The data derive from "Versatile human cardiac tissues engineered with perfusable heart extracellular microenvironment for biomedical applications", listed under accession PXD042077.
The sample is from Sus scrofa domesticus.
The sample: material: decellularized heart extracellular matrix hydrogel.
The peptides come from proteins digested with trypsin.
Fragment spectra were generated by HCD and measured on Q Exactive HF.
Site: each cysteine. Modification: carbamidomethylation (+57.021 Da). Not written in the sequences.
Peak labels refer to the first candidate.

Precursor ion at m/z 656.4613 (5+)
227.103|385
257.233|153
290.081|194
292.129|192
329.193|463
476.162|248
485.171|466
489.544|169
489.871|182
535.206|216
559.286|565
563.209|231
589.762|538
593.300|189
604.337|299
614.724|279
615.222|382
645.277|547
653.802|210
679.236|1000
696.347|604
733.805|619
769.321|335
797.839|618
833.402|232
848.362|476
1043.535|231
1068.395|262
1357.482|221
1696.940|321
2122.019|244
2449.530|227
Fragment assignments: internal EP = 227.103; internal CE = 290.081; y3 = 329.193; b8-H2O(2+) = 476.162; b8(2+) = 485.171; y12(3+) = 489.544; y5 = 559.286; y10(2+) = 589.762; b10(2+) = 614.724; b10(2+) isotope = 615.222; y11-NH3(2+) = 645.277; b11(2+) = 679.236; y6 = 696.347; y12(2+) = 733.805; y13(2+) = 769.321; y14(2+) = 797.839; y7 = 833.402; y15(2+) = 848.362; b9 = 1068.395; b11 = 1357.482
Candidates, best first:
* CSCHGHTEVCEPETGACQGCQHHTEGPR, probable
Chemical formula: C126H192N46O48S5 | Precursor mass error: +3.1 ppm | Intensity explained: 76% | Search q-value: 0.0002 | Precursor neutral mass: 3277.270 Da | Order taken from the database: C1-E8, P12-E13, C17-Q18, G19-Q21, T24-E25, G26-R28